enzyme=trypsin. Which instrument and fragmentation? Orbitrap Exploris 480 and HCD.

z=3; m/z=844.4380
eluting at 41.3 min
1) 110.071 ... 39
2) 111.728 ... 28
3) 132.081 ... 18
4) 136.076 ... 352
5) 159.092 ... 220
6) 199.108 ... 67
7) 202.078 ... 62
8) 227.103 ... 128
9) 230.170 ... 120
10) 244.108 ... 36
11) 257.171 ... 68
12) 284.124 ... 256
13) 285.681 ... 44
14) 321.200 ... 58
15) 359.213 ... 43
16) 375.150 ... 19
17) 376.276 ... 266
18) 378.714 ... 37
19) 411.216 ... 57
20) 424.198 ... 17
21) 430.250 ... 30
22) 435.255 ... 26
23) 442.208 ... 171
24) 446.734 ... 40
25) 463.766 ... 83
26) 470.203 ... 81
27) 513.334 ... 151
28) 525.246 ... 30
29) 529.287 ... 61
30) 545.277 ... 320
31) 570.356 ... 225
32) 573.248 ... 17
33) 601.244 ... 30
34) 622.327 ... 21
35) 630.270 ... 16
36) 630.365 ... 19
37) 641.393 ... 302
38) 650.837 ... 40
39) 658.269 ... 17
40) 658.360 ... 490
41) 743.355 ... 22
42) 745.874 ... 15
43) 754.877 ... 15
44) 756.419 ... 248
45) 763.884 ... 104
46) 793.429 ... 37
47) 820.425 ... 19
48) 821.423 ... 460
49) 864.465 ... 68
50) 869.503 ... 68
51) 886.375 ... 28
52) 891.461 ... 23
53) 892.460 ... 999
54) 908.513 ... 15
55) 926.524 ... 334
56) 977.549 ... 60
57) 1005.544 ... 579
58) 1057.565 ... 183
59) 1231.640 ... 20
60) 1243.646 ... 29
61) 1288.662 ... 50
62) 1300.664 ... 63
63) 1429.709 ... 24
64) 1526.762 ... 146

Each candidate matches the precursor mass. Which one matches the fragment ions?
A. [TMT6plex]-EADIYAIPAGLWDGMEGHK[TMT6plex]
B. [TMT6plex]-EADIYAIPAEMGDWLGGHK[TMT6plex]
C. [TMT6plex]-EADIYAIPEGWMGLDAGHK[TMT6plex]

Best fit: C

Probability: 99%
Peaks accounted for: b6 (892.460) | b7 (1005.544) | b4 (658.360) | b5 (821.423) | imm. Y (136.076) | y7 (926.524) | b3 (545.277) | y4 (641.393) | y1 (376.276) | int. PEG (284.124) | y5 (756.419) | y3 (570.356) | imm. W (159.092) | y8 (1057.565) | y2 (513.334) | y12 (1526.762) | int. PE (227.103) | cleaved tag (230.170) | y12^2 (763.884) | y7^2 (463.766) | int. PEGW (470.203) | y2^2 (257.171) | a6 (864.465) | y6 (869.503) | int. PE-CO (199.108) | y10 (1300.664) | y8^2 (529.287) | a7 (977.549) | y4^2 (321.200) | b10 (1288.662) | y3^2 (285.681) | b1 (359.213) | y10^2 (650.837) | imm. H (110.071) | y5^2 (378.714) | a5 (793.429) | int. GW (244.108) | b2 (430.250) | int. PEGWM (601.244) | y9 (1243.646) | y6^2 (435.255) | y11 (1429.709) | y9^2 (622.327) | b9 (1231.640) | int. GWM (375.150) | a4 (630.365) | y13^2 (820.425) | int. PEGWMG (658.269) | y7-H2O (908.513) | y12-H2O^2 (754.877)